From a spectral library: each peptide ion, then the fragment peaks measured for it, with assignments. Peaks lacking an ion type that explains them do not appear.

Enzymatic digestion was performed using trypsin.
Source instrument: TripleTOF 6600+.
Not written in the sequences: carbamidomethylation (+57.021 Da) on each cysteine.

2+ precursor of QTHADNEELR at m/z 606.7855
598.271 : 100 [parent-NH3^2] | 597.782 : 54 [parent-H2O^2] | 492.233 : 29 [y8^2] | 983.451 : 17 [y8] | 846.388 : 17 [y7] | 288.209 : 10 [y2] |
212.103 : 10 [b2-H2O] | 775.348 : 8 [y6] | 350.149 : 6 [b3-NH3] | 779.295 : 6 [b7-NH3] | 367.176 : 4 [b3] | 175.118 : 4 [y1] |
925.360 : 3 [b8] | 1021.430 : 2 [b9-NH3]
Certainty: 0.99

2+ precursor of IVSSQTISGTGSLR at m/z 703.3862
1193.612 : 100 [y12] | 677.357 : 69 [y7] | 891.489 : 67 [y9] | 790.440 : 36 [y8] | 590.329 : 29 [y6] | 1019.547 : 29 [y10] |
213.161 : 22 [b2] | 1106.572 : 16 [y11] | 616.322 : 11 [b6] | 185.163 : 11 [a2] | 694.387 : 11 [parent-H2O^2] | 729.424 : 10 [b7] |
515.282 : 9 [b5] | 303.128 : 7 [int. SSQ] | 404.175 : 7 [int. SSQT] | 1175.580 : 7 [y12-H2O] | 711.398 : 6 [b7-H2O] | 288.205 : 5 [y2] |
300.198 : 5 [b3] | 646.850 : 5 [y13^2] | 694.880 : 5 [parent-NH3^2] | 798.440 : 5 [b8-H2O] | 375.239 : 4 [y3] | 873.469 : 4 [b9] |
974.500 : 4 [b10]
Certainty: 0.99